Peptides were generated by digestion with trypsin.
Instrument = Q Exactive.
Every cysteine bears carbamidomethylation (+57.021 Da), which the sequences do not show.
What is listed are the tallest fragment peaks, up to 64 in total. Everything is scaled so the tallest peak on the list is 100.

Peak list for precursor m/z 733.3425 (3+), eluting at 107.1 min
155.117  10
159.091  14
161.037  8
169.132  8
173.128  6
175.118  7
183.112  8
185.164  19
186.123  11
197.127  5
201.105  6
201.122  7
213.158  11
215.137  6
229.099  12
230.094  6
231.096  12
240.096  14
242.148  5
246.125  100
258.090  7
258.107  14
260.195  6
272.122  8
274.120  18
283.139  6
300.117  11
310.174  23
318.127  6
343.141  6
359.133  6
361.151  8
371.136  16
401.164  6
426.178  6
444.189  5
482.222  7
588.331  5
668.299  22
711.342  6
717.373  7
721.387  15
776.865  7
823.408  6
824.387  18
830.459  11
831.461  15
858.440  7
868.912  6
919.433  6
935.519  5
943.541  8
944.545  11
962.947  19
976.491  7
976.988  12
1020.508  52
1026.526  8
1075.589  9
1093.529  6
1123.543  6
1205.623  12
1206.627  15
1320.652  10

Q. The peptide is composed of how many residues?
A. A total of 19 residues.

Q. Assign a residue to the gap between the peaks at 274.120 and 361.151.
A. The gap amounts to 87.031; the matching residue is serine (S) at residue mass 87.032.

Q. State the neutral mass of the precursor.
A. By the relation M = (m/z − 1.00728) × 3, M is 2197.006 Da.

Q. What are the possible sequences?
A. CLSTTEWDGKPVGVWGDYK
Probability correct: 99%

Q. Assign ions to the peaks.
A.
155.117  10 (?)
159.091  14 (imm W)
161.037  8 (?)
169.132  8 (int(PV-CO))
173.128  6 (int(LS-CO))
175.118  7 (?)
183.112  8 (int(LS-H2O))
185.164  19 (?)
186.123  11 (int(GK))
197.127  5 (int(PV))
201.105  6 (?)
201.122  7 (int(LS))
213.158  11 (?)
215.137  6 (?)
229.099  12 (?)
230.094  6 (?)
231.096  12 (int(TE))
240.096  14 (?)
242.148  5 (?)
246.125  100 (a2)
258.090  7 (?)
258.107  14 (?)
260.195  6 (?)
272.122  8 (?)
274.120  18 (b2)
283.139  6 (?)
300.117  11 (?)
310.174  23 (y2)
318.127  6 (?)
343.141  6 (b3-H2O)
359.133  6 (int(WDG))
361.151  8 (b3)
371.136  16 (?)
401.164  6 (?)
426.178  6 (?)
444.189  5 (b4-H2O)
482.222  7 (y4)
588.331  5 (?)
668.299  22 (y5)
711.342  6 (?)
717.373  7 (?)
721.387  15 (?)
776.865  7 (?)
823.408  6 (?)
824.387  18 (y7)
830.459  11 (?)
831.461  15 (?)
858.440  7 (?)
868.912  6 (y15++)
919.433  6 (y16++)
935.519  5 (?)
943.541  8 (?)
944.545  11 (?)
962.947  19 (y17++)
976.491  7 (?)
976.988  12 (?)
1020.508  52 (y9)
1026.526  8 (?)
1075.589  9 (?)
1093.529  6 (?)
1123.543  6 (?)
1205.623  12 (y11)
1206.627  15 (y11 iso1)
1320.652  10 (y12)

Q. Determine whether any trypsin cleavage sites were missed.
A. Count: 0.

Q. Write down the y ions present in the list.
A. y2, y4, y5, y7, y9, y11, y12, y15, y16 and y17.

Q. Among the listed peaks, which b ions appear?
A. b2 and b3.

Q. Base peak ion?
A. m/z 246.125 = a2; the first 2 residues (CL), charge 1+, minus CO.